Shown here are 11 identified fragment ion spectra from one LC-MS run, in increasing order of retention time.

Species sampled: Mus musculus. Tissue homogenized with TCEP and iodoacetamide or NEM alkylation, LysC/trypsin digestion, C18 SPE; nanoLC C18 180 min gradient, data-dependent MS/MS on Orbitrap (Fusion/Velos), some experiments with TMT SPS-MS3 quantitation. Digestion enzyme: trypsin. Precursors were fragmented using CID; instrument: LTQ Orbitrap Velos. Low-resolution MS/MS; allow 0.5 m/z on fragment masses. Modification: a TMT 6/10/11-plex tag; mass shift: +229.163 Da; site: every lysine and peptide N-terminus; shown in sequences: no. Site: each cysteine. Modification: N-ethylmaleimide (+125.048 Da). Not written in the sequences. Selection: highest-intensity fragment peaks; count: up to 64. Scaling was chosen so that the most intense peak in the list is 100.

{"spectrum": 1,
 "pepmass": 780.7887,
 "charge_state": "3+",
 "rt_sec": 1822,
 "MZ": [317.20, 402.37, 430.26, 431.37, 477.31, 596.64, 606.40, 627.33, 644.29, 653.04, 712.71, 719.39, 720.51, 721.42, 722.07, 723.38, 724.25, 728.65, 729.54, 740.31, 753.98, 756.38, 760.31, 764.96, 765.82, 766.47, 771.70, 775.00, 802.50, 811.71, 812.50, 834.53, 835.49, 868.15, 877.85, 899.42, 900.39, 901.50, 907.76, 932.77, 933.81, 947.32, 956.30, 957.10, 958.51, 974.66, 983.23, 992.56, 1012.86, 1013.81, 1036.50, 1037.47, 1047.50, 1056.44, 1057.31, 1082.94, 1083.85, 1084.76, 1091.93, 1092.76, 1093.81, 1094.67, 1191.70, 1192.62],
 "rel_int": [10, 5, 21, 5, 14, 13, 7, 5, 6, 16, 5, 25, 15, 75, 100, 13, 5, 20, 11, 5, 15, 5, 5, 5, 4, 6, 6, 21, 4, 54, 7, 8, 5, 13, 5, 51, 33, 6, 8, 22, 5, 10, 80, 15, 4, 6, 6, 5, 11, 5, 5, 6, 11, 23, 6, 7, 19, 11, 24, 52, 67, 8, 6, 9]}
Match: SLPGAEDHIKDLETK
Confidence: 0.99
Elemental formula: C95[13C]12H177N22[15N]3O32
Bonds covered: 11 of 14
What each peak is: 317.20 (b1), 402.37 (a2), 430.26 (b2), 431.37 (b2 13C), 477.31 (y2), 596.64 (y6++), 606.40 (y3), 653.04 (y7++), 719.39 (y4), 720.51 (y4 13C), 721.42 (y8++), 753.98 (b10++), 766.47 (b6-H2O), 775.00 (parent-H2O+++), 811.71 (b11++), 834.53 (y5), 835.49 (y5 13C), 868.15 (b12++), 899.42 (b7), 900.39 (b7 13C), 907.76 (y12++), 932.77 (b13++), 956.30 (y13++), 983.23 (b14++), 1012.86 (y14++), 1036.50 (b8), 1191.70 (y6)

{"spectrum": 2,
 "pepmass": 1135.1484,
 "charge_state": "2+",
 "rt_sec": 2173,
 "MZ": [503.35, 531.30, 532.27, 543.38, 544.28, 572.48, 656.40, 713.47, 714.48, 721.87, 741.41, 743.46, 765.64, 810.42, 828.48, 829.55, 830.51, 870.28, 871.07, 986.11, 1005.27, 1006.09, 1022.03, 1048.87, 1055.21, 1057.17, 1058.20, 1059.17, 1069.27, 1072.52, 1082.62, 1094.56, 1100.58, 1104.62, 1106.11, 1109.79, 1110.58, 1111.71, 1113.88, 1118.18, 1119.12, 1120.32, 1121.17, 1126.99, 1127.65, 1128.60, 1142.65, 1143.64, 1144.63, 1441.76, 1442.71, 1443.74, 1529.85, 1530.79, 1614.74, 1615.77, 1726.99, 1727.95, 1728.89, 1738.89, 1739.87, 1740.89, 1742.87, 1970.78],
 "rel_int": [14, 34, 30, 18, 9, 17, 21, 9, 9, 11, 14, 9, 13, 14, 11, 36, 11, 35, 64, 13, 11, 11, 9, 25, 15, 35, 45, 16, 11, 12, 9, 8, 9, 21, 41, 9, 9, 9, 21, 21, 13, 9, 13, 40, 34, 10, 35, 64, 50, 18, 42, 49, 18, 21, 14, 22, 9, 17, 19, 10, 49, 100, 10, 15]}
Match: ATEPLSPSDKELPLASR
Confidence: 0.90
Elemental formula: C94[13C]8H171N23[15N]2O32
Bonds covered: 6 of 16
What each peak is: 503.35 (a3), 531.30 (b3), 543.38 (y5), 656.40 (y6), 713.47 (a5), 741.41 (b5), 810.42 (b6-H2O), 828.48 (b6), 870.28 (y14++), 1126.99 (parent-NH3++), 1127.65 (b9), 1128.60 (b9 13C), 1142.65 (y8), 1441.76 (y11), 1726.99 (b12), 1738.89 (y14)

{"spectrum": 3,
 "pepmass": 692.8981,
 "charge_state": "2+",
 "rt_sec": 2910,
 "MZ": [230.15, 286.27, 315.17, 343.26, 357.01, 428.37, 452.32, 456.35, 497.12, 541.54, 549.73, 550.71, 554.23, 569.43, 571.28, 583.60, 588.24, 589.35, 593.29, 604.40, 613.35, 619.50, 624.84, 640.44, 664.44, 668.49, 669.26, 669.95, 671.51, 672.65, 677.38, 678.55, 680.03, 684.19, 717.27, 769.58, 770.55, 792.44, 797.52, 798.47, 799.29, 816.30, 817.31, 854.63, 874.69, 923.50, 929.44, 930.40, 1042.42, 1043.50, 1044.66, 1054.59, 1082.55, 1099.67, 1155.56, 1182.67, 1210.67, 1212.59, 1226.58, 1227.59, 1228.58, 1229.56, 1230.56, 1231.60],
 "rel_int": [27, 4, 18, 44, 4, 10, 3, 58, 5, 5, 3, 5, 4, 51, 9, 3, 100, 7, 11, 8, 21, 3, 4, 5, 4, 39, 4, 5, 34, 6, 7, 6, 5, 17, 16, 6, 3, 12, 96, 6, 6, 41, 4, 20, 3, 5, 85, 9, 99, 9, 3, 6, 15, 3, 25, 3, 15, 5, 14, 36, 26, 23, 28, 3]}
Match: LIIVEGCQR
Confidence: 0.99
Elemental formula: C58[13C]4H106N15[15N]O17S
Bonds covered: 8 of 8
What each peak is: 315.17 (a1), 343.26 (b1), 428.37 (a2), 456.35 (b2), 541.54 (a3), 569.43 (b3), 571.28 (y4-NH3), 588.24 (y4), 589.35 (y4 13C), 668.49 (b4), 684.19 (parent-H2O++), 717.27 (y5), 769.58 (a5), 797.52 (b5), 816.30 (y6), 817.31 (y6 13C), 854.63 (b6), 929.44 (y7), 930.40 (y7 13C), 1042.42 (y8), 1043.50 (y8 13C), 1054.59 (a7), 1082.55 (b7), 1182.67 (a8), 1210.67 (b8)

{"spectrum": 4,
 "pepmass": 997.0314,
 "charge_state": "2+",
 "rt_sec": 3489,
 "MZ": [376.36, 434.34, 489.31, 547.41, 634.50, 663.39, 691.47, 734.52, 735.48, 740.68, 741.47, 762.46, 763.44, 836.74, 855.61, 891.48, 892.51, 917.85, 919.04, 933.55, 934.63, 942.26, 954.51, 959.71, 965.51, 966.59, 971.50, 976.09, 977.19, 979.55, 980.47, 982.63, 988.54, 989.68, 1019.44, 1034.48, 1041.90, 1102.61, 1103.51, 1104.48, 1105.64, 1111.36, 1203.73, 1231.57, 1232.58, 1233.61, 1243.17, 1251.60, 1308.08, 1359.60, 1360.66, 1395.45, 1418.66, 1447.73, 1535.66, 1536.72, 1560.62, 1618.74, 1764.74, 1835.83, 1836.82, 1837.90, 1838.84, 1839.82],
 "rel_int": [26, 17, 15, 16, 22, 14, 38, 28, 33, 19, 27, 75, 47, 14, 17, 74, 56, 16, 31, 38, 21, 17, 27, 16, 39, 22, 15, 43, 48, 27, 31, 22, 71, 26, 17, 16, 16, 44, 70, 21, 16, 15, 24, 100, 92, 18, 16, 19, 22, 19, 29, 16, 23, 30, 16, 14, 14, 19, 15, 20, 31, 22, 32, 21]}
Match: GFLSGAPQDCSSLK
Confidence: 0.99
Elemental formula: C82[13C]8H143N19[15N]2O27S
Bonds covered: 8 of 13
What each peak is: 376.36 (y1), 434.34 (b2), 489.31 (y2), 547.41 (b3), 634.50 (b4), 663.39 (y4 or a5), 691.47 (b5), 734.52 (a6), 762.46 (b6), 763.44 (b6 13C), 891.48 (y5), 1102.61 (b9), 1231.57 (y8), 1232.58 (y8 13C), 1359.60 (y10)

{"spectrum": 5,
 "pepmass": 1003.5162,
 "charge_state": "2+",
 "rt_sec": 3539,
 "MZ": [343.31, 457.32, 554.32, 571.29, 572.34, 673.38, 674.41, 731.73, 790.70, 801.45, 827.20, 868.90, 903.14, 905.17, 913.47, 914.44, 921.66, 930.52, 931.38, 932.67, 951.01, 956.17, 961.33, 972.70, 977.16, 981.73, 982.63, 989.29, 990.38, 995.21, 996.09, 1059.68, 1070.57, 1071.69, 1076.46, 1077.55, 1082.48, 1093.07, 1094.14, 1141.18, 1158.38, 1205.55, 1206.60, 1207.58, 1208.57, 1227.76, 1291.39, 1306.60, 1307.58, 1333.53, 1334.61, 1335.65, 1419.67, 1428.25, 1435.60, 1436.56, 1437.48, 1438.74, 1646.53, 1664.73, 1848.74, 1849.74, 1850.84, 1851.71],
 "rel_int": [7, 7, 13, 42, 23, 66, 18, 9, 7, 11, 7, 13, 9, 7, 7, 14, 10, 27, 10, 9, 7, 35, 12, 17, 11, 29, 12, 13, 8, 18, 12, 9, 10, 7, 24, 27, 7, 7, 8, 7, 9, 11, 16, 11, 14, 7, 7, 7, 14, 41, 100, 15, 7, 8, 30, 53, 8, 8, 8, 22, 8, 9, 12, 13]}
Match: INTDGAEYNVEPLWR
Confidence: 0.99
Elemental formula: C87[13C]4H137N22[15N]O28
Bonds covered: 6 of 14
What each peak is: 343.31 (b1), 554.32 (y4-NH3), 571.29 (y4), 673.38 (b4), 674.41 (b4 13C), 801.45 (b6), 930.52 (b7), 931.38 (b7 13C), 1076.46 (y8), 1205.55 (y9), 1306.60 (b10), 1333.53 (y11), 1435.60 (b11)

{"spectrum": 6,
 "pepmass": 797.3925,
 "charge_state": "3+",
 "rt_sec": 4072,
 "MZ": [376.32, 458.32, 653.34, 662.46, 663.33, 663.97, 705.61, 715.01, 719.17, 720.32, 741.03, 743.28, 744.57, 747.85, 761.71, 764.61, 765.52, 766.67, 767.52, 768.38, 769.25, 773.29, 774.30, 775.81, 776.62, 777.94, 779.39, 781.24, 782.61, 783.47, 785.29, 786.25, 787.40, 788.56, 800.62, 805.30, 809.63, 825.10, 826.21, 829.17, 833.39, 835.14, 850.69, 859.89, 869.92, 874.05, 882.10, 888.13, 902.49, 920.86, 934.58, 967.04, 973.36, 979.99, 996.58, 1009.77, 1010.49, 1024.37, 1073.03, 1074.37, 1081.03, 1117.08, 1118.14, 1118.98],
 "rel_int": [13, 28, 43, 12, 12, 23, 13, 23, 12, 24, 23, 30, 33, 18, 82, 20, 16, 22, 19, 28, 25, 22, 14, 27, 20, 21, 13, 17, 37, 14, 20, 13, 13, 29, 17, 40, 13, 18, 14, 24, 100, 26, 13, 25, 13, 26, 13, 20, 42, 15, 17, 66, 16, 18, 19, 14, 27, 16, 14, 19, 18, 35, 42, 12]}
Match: LDRPCFVMTASCESPVR
Confidence: 0.90
Elemental formula: C100[13C]4H165N26[15N]O31S3
Bonds covered: 4 of 16
What each peak is: 458.32 (y4 or b2), 788.56 (b11++), 902.49 (y7 or b12++), 967.04 (y15++ or b13++), 973.36 (y8), 1010.49 (b14++), 1074.37 (y9)

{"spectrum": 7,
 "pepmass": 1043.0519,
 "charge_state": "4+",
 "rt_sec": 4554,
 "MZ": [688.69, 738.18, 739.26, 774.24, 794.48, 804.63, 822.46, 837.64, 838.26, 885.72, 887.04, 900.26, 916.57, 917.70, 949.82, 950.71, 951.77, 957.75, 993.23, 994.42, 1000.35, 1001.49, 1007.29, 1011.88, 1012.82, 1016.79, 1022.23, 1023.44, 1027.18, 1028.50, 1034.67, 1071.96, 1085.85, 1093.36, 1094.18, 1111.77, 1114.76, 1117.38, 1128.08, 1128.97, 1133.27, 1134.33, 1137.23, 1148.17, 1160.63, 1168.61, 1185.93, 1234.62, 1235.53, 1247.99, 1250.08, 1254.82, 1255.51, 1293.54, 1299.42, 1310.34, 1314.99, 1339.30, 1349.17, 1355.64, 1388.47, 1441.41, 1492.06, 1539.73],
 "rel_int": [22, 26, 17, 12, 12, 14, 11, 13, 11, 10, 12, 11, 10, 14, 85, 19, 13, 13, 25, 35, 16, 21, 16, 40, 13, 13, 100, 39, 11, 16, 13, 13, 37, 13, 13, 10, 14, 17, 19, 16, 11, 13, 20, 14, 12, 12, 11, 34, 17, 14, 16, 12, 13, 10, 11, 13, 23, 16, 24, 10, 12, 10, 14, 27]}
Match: AFQFVETHGEVCPANWTPESPTIKPSPTASK
Confidence: 0.90
Elemental formula: C181[13C]12H293N42[15N]3O55S
Bonds covered: 8 of 30
What each peak is: 822.46 (b5), 916.57 (y7), 949.82 (y14++), 993.23 (b15++), 994.42 (y23+++), 1000.35 (y15++), 1085.85 (b16++), 1093.36 (y16++), 1185.93 (y18++), 1234.62 (y19++)

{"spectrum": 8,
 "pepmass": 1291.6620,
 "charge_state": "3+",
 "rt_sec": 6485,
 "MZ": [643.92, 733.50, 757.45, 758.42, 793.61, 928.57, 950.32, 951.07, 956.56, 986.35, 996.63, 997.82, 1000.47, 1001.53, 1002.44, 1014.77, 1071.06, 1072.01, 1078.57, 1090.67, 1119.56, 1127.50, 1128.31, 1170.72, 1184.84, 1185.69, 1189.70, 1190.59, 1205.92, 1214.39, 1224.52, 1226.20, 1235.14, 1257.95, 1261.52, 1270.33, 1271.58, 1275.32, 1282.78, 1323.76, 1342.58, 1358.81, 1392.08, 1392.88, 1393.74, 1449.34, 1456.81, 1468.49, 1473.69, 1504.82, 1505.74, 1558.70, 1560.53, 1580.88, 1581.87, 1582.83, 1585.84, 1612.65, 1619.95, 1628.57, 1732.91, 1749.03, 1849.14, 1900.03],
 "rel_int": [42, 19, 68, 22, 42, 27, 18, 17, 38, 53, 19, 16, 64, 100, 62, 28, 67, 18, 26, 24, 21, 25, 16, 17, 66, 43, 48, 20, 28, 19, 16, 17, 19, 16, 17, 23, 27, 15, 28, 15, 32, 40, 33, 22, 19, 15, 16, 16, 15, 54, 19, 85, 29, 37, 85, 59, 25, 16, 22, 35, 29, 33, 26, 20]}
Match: EPWDGKDGELPVEDDIDLSDVELDDLEK
Confidence: 0.90
Elemental formula: C161[13C]12H269N34[15N]3O62
Bonds covered: 11 of 27
What each peak is: 643.92 (b7++), 733.50 (y4), 757.45 (b4), 758.42 (b4 13C), 793.61 (b10++), 1071.06 (b15++), 1090.67 (y7), 1127.50 (b16++), 1189.70 (y8), 1190.59 (y8 13C), 1342.58 (b20++), 1392.08 (b21++), 1456.81 (b22++), 1504.82 (y11), 1505.74 (y11 13C), 1558.70 (y24++), 1585.84 (b10), 1619.95 (y12), 1628.57 (b25++), 1732.91 (y13)

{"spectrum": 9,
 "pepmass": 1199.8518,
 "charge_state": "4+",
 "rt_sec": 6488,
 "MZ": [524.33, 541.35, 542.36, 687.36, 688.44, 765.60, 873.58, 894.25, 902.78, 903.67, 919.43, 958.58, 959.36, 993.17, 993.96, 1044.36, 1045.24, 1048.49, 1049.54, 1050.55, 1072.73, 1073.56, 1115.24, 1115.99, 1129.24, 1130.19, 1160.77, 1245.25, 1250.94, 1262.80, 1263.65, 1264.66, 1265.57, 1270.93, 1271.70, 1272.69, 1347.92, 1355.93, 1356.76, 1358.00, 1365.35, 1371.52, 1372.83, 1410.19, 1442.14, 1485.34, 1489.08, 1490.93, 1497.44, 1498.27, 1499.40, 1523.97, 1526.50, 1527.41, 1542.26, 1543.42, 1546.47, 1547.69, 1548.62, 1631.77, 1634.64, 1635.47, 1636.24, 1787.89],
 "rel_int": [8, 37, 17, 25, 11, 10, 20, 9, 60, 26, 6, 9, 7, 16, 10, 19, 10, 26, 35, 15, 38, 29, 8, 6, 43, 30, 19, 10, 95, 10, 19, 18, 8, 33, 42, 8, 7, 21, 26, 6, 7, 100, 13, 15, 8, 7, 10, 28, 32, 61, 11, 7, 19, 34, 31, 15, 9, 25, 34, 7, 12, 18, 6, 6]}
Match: VNEDTMEPLRDSEGLCIPCQPGEPGLLVGQINQQDPLRR
Confidence: 0.90
Elemental formula: C201[13C]4H332N57[15N]O68S3
Bonds covered: 11 of 38
What each peak is: 524.33 (y4-NH3), 541.35 (y4), 542.36 (y4 13C), 687.36 (b4), 688.44 (b4 13C), 765.60 (b11++), 873.58 (b13++), 902.78 (y16++), 919.43 (b6), 958.58 (b15++), 1044.36 (y19++), 1048.49 (b7), 1072.73 (b16++), 1129.24 (b17++), 1270.93 (y22++), 1355.93 (b20++), 1497.44 (b23++), 1526.50 (y26++), 1631.77 (y14-H2O), 1634.64 (y28++)

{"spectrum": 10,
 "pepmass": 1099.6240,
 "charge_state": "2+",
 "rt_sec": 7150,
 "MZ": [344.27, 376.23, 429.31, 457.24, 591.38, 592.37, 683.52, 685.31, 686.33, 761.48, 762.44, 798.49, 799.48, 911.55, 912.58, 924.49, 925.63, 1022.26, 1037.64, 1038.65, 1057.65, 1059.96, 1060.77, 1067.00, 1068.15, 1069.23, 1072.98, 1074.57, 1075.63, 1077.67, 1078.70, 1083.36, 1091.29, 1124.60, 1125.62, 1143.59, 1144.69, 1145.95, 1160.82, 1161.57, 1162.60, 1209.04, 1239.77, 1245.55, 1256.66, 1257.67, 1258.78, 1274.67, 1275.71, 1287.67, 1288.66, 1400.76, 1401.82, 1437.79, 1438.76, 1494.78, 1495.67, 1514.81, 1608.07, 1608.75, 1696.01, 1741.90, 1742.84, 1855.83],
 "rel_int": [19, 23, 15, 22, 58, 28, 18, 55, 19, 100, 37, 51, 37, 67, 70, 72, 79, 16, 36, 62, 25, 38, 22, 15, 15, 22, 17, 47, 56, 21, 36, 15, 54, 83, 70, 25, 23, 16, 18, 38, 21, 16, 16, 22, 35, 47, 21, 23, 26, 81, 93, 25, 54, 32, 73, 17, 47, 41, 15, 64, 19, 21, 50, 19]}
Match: NLCLLYSLYGISQK
Confidence: 0.99
Elemental formula: C96[13C]8H166N20[15N]2O27S
Bonds covered: 12 of 13
What each peak is: 344.27 (b1), 376.23 (y1), 429.31 (a2), 457.24 (b2), 591.38 (y3), 592.37 (y3 13C), 685.31 (b3), 686.33 (b3 13C), 761.48 (y5), 762.44 (y5 13C), 798.49 (b4), 911.55 (b5), 924.49 (y6), 1037.64 (y7), 1057.65 (b6-NH3), 1074.57 (b6), 1124.60 (y8), 1125.62 (y8 13C), 1143.59 (b7-H2O), 1161.57 (b7), 1162.60 (b7 13C), 1256.66 (b8-H2O), 1257.67 (b8-NH3), 1258.78 (b8-NH3 13C), 1274.67 (b8), 1287.67 (y9), 1400.76 (y10), 1437.79 (b9), 1494.78 (b10), 1741.90 (y12)

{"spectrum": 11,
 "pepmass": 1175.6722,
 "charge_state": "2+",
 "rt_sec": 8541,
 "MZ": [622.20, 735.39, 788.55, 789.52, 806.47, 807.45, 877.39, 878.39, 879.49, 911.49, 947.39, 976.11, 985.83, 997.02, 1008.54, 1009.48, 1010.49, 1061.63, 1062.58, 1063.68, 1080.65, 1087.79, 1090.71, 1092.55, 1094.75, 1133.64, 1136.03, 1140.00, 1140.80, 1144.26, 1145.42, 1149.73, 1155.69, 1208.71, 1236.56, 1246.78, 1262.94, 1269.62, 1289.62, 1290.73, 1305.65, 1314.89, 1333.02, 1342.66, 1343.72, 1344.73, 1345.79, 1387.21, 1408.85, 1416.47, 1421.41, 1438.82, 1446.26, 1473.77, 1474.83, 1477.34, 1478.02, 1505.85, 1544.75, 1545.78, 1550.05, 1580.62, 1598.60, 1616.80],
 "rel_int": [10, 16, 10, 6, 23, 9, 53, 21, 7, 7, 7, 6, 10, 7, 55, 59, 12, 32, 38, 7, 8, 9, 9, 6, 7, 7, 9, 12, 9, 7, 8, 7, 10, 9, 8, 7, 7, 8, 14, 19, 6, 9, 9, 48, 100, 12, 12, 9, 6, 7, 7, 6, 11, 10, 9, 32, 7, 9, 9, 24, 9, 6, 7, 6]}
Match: MNFLAAMPALPSSITSLK
Confidence: 0.90
Elemental formula: C101[13C]8H182N22[15N]2O28S2
Bonds covered: 5 of 17
What each peak is: 622.20 (b3), 735.39 (b4), 788.55 (b5-H2O), 806.47 (b5), 807.45 (b5 13C), 877.39 (y6 or b6), 947.39 (y7-NH3), 1008.54 (b7), 1061.63 (y8), 1289.62 (b10), 1342.66 (y11), 1473.77 (y12 or b12), 1544.75 (y13)